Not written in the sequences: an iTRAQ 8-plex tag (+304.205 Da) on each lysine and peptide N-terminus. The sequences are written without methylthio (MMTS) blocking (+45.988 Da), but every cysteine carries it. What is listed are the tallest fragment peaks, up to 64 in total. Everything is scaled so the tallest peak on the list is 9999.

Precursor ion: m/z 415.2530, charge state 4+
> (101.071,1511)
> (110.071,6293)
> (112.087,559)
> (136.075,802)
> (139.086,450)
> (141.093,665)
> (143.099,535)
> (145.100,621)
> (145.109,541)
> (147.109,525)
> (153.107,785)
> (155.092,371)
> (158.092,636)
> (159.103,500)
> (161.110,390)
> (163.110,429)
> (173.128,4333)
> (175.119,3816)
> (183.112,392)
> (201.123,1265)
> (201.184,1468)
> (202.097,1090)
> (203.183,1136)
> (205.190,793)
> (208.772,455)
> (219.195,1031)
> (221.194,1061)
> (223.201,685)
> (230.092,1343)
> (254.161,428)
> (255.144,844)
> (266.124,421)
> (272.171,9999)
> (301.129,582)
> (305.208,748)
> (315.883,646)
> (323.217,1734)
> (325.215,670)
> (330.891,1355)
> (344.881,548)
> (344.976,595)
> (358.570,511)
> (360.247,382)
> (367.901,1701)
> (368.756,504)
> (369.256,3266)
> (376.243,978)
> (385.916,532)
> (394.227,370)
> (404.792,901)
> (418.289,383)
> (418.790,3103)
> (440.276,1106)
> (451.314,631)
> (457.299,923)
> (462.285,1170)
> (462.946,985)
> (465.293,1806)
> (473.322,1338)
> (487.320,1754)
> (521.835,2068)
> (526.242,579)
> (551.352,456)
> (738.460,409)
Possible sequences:
- KVHQVADPR: 0.95
PTMs: only the fixed ones
Theoretical neutral mass: 1656.9885 Da
Error: -3.4 ppm
Explained intensity: 47%
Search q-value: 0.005
Observed mass: 1656.983 Da
Order not fixed by the main ion series: V5-D7
Identified fragments: y1 +R = 175.119, y2 +P = 272.171, b1²⁺ +K = 369.256, b2²⁺ +V = 418.790, b3²⁺ +H = 487.320, b3³⁺ = 325.215, b4²⁺ +Q = 551.352, b4³⁺ = 367.901, b7³⁺ +VAD = 462.946, y1-NH3 = 158.092, y2-H2O = 254.161, y2-NH3 = 255.144, HQ internal = 266.124, imm. Q = 101.071, imm. H = 110.071, imm. R-NH3 = 112.087, whole tag = 305.208

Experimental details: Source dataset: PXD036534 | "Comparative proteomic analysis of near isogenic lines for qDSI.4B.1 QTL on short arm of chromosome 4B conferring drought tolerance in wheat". Source organism: Triticum aestivum. Flag leaf protein extracted in SDS buffer, chloroform/methanol precipitated, trypsin digested, reduced/alkylated (TCEP/MMTS), iTRAQ 8-plex labelled and pooled; high-pH C18 fractionation into 12 fractions; nanoLC C18 on Q Exactive HF, data-dependent MS/MS. Recorded for this sample: strain: near-isogenic line pair qDSI.4B.1-8; material: flag leaf; time: 7 days after anthesis; fraction: 8. The protease here was trypsin. Instrument for these spectra: Q Exactive HF.